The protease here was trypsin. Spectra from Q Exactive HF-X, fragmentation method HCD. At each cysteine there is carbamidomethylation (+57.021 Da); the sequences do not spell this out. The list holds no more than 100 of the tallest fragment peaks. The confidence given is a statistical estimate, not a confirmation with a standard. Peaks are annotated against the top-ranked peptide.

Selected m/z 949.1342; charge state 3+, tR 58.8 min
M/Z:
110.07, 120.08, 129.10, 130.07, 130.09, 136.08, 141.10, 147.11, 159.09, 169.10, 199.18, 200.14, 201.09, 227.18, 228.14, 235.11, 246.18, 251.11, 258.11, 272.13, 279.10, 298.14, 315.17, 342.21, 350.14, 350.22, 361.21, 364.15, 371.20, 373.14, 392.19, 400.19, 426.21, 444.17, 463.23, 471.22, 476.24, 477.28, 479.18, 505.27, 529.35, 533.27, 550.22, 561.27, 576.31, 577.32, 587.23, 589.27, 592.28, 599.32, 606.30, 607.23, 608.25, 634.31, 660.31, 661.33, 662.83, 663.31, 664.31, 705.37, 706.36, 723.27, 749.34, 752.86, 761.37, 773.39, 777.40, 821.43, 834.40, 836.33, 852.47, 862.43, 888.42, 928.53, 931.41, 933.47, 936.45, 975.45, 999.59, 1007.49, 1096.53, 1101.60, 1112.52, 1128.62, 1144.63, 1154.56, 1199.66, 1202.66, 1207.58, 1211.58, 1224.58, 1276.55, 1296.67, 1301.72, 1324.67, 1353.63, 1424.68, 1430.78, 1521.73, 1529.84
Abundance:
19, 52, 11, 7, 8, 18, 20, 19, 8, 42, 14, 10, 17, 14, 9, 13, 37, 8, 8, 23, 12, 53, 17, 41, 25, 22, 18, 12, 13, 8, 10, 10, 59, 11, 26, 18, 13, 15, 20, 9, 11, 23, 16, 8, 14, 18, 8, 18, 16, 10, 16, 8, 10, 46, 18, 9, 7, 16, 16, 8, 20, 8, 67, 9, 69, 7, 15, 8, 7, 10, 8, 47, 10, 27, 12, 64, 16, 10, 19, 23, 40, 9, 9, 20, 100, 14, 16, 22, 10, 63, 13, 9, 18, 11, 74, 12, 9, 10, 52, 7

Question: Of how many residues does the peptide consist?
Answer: Peptide length = 26 residues.

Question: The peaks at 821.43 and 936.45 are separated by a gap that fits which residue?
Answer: It works out to 115.02, which fits aspartate (D) (residue mass 115.03).

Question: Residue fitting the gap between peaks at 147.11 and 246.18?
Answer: The difference is 99.07, which corresponds to valine (V), residue mass 99.07.

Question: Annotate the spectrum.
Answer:
* 1324.67 = b12
* 761.37 = y14++
* 749.34 = y7
* 933.47 = y9
* 1211.58 = b11
* 426.21 = int(PAEQ)
* 298.14 = int(PAE)
* 120.08 = F immonium
* 1521.73 = y14
* 862.43 = y8
* 634.31 = y6
* 169.10 = int(PA)
* 1096.53 = y10
* 246.18 = y2
* 463.23 = int(YAID)
* 1007.49 = b9
* 533.27 = y5
* 350.22 = b3
* 141.10 = int(PA-CO)
* 110.07 = H immonium
* 147.11 = y1
* 361.21 = y3
* 589.27 = int(PAEQY)
* 1296.67 = a12
* 660.31 = int(PAEQYA)
* 136.08 = Y immonium
* 201.09 = int(AE)
* 606.30 = b11++
* 936.45 = b8
* 1154.56 = b10
* 235.11 = int(YA)
* 1224.58 = y11
* 476.24 = y4
* 1353.63 = y12
* 129.10 = y1-H2O
* 752.86 = y14-NH3++
* 1424.68 = y13
* 821.43 = b7
* 258.11 = int(EQ)
* 159.09 = W immonium
* 130.09 = y1-NH3
* 662.83 = b12++

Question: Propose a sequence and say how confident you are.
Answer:
#1 VLHPMGWDAFGLPAEQYAIDTGN[Deamidated]DVK | 0.98

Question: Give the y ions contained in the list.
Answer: y1, y2, y3, y4, y5, y6, y7, y8, y9, y10, y11, y12, y13 and y14.